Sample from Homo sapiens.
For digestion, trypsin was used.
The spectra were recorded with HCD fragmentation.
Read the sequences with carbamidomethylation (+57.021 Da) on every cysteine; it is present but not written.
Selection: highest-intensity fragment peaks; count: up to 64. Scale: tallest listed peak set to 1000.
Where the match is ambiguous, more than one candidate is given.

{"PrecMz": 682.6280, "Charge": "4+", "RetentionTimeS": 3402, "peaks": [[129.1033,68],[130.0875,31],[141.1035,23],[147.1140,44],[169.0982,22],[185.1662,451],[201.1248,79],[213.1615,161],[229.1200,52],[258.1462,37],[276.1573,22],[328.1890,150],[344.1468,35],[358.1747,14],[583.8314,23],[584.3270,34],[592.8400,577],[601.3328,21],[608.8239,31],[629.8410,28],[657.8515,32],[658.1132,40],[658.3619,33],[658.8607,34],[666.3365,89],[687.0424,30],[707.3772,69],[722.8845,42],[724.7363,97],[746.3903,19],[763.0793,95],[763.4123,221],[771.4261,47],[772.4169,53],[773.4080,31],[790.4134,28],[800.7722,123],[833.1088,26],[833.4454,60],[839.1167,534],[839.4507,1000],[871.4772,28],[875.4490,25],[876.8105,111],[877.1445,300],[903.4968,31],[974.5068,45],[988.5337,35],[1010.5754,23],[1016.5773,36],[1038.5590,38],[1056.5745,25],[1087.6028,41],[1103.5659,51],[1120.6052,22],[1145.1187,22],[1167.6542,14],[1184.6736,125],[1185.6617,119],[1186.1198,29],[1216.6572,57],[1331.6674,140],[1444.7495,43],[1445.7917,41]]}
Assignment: VLDLDLFRVDKGGDPALIRETQEK - 0.99
Intensity explained: 79%; Protein match: Serine--tRNA ligase, cytoplasmic (SARS1, P49591); Position in protein: 2-25; Species: Homo sapiens; Neutral mass: 2726.483 Da; Residues whose order the peaks leave open: F7-D10, G12-D14, P15-A16, R19-Q22
Peak annotations: 129.10 (y1-H2O); 130.09 (y1-NH3); 141.10 (int. PA-CO); 147.11 (y1); 169.10 (int. PA); 185.17 (a2); 201.12 (int. LD-CO); 213.16 (b2); 229.12 (int. LD); 258.15 (y2-H2O); 276.16 (y2); 328.19 (b3); 344.15 (int. DLD); 358.17 (int. DKGG); 583.83 (y10-H2O++); 584.33 (y10-NH3++); 592.84 (y10++); 687.04 (y18+++); 707.38 (y13++); 724.74 (y19+++); 763.08 (y20+++); 763.41 (b14-H2O++); 771.43 (y14++); 772.42 (b14++); 790.41 (y6); 800.77 (y21+++); 839.12 (y22+++); 839.45 (y22+++ isotope); 876.81 (y23+++); 877.14 (y23+++ isotope); 903.50 (y7); 1016.58 (y8); 1167.65 (y10-NH3); 1184.67 (y10)